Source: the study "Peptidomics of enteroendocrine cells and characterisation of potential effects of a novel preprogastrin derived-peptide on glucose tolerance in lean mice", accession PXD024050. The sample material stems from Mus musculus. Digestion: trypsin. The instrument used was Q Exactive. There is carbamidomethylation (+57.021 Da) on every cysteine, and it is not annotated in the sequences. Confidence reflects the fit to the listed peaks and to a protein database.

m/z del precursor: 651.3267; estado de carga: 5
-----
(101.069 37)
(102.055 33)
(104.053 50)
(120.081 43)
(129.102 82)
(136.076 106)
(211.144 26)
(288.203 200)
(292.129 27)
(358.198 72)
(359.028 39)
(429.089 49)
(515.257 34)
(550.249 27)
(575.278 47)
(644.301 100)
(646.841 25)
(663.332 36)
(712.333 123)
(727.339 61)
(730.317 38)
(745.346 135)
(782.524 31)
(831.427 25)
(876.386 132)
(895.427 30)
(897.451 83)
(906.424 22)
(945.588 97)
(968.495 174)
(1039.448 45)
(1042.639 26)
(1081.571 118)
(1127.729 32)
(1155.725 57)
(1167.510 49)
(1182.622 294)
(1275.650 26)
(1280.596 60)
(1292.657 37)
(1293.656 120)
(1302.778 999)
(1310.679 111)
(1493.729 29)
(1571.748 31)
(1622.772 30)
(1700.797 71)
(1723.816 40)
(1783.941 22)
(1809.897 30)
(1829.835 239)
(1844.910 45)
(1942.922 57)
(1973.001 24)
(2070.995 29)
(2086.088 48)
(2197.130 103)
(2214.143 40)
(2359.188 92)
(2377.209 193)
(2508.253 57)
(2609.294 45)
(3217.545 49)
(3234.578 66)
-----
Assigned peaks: 1182.622 y11, 1829.835 b15, 288.203 y2, 2377.209 y20, 968.495 y9, 745.346 b7, 876.386 b8, 712.333 y6, 1293.656 y12-NH3, 1081.571 y10, 1310.679 y12, 136.076 imm Y, 2197.130 y19-NH3, 644.301 b6, 2359.188 y20-H2O, 897.451 y8, 1700.797 b14, 727.339 b7-H2O, 1280.596 b11, 2508.253 y21, 1942.922 b16, 104.053 imm M, 1167.510 b10, 2086.088 y18, 575.278 y5, 2609.294 y22, 1039.448 b9, 1844.910 y16, 2214.143 y19, 1292.657 y12-H2O, 101.069 imm Q, 515.257 b5, 102.055 imm E, 1571.748 b13, 2070.995 b17, 292.129 int. YQ, 550.249 int. KYEE, 646.841 y12-H2O++, 1973.001 y17, 906.424 b15-H2O++
Best match: SRAEAETMYQIKYEELQTLAGKHGDDLR
How sure: 98%
Modifications: none | Molecular formula: C139H222N40O48S | Precursor mass error: +2.8 ppm | Explained intensity: 63% | Bond coverage: 19 of 27 | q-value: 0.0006 | Source protein: Keratin, type II cytoskeletal 8 (Krt8, P11679) | Position in protein: 280-307 | Protein's organism: Mus musculus | Order not fixed by the main ion series: S1-A5, G21-K22, G24-D26, L27-R28